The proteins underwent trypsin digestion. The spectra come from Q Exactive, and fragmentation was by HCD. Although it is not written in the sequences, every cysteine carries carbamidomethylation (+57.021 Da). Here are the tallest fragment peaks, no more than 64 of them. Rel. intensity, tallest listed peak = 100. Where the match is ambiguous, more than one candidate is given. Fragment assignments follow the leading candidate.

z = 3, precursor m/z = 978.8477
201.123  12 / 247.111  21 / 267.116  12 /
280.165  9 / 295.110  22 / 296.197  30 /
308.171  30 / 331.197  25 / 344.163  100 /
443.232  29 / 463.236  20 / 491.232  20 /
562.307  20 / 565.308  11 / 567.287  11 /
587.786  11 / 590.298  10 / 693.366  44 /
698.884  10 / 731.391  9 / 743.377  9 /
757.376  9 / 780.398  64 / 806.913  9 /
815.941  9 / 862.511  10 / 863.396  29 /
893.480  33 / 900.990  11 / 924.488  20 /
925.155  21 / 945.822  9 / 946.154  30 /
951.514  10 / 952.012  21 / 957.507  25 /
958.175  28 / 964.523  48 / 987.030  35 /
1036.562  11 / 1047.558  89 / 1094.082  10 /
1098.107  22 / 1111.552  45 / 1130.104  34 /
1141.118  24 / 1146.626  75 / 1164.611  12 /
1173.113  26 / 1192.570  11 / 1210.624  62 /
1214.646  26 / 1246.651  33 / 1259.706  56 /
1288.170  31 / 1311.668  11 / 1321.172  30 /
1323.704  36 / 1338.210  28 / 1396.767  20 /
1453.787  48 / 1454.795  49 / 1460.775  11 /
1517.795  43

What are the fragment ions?
344.163 internal-PVM[Oxidation], 1047.558 y10-CH4SO, 1146.626 y11-CH4SO, 780.398 y7, 1210.624 y11, 1259.706 y12-CH4SO, 1454.795 y14-CH4SO+i, 964.523 y9, 1453.787 y14-CH4SO, 1111.552 y10, 693.366 y6, 1517.795 y14, 1323.704 y12, 987.030 y19²⁺, 1246.651 y24²⁺, 893.480 y8, 946.154 y27³⁺+i, 296.197 b3, 308.171 internal-IGH, 443.232 b4, 863.396 b8, 1173.113 y23²⁺, 1214.646 y24-CH4SO²⁺, 957.507 precursor-CH4SO³⁺, 1141.118 y23-CH4SO²⁺, 952.012 y18²⁺+i, 562.307 a5, 491.232 internal-PVM[Oxidation]F, 1396.767 y13-CH4SO, 1164.611 y23-NH3²⁺, 900.990 y17²⁺, 1036.562 y20²⁺, 565.308 y4, 1460.775 y13, 590.298 b5, 951.514 y18²⁺, 1094.082 y21²⁺, 945.822 y27³⁺, 815.941 y15²⁺

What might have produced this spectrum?
1) VPVM[Oxidation]FSADVATGLIGHLVM[Oxidation]AISGANLYR: 99%